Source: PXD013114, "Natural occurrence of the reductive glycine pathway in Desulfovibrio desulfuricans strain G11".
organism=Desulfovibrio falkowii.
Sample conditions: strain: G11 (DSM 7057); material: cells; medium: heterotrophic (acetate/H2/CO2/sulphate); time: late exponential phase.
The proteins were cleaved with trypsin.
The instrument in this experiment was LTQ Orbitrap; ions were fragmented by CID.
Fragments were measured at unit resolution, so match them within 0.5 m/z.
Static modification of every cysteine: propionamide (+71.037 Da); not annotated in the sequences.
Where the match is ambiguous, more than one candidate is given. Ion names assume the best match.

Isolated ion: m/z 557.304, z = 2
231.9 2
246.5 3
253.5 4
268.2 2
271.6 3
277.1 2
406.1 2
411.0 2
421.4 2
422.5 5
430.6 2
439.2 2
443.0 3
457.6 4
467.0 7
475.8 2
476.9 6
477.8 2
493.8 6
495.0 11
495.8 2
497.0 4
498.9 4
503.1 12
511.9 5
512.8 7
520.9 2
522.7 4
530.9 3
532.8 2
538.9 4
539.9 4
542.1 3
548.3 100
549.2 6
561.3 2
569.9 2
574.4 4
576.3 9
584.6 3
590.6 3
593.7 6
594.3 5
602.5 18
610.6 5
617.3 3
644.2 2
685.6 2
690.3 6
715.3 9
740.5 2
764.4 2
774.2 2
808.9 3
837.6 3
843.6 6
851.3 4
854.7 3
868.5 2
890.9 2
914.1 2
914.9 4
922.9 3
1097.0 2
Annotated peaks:
- 503.1: y4
- 602.5: y5 +V
- 715.3: y6 +I
- 843.6: y7 +Q
- 740.5: b7
- 868.5: b8 +Q
- 594.3: b6-NH3
- 548.3: precursor-H2O++
Peptide matches:
  QAAQIVEQAR | 99%
Elemental formula: C46H80N16O16 | Bond coverage: 6 of 9 | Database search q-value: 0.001 | Order taken from the database: Q1-A3, A9-R10